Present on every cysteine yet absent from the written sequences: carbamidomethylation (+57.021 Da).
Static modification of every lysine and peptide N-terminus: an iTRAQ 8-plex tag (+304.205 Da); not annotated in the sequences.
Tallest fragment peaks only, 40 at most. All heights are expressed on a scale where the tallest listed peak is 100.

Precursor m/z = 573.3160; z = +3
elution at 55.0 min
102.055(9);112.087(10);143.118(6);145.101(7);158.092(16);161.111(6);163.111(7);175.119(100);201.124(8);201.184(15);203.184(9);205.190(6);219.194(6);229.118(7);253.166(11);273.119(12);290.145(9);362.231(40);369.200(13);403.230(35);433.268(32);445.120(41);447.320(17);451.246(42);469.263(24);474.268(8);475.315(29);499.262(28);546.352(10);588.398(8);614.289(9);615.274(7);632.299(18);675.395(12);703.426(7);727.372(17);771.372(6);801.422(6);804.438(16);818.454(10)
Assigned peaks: 175.119: y1 +R | 290.145: y2 +D | 403.230: y3 +I | 474.268: y4 +A | 801.422: y7 +AQQ | 433.268: b1 +Q | 546.352: b2 +L | 675.395: b3 +E | 804.438: b4 +E | 158.092: y1-NH3 | 273.119: y2-NH3 | 102.055: immonium E | 112.087: immonium R-NH3
Proposed peptide: QLEELAQQAIDR - 0.99
PTMs: only the fixed ones; Molecular formula: C66[13C]7H124N21[15N]O25; Error: -3.0 ppm; Bond coverage: 9 of 11; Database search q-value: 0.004; Protein: Glutathione synthetase (Gss, P46413); Residues: 14-25; Measured neutral mass: 1716.926 Da; Residues the ladder does not order: A6-Q8

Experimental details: Sample species: Rattus rattus. The sample: material: INS-1E insulinoma cells; strain: INS-1E. Protein digestion was performed with trypsin. Setup: LTQ Orbitrap Velos, HCD.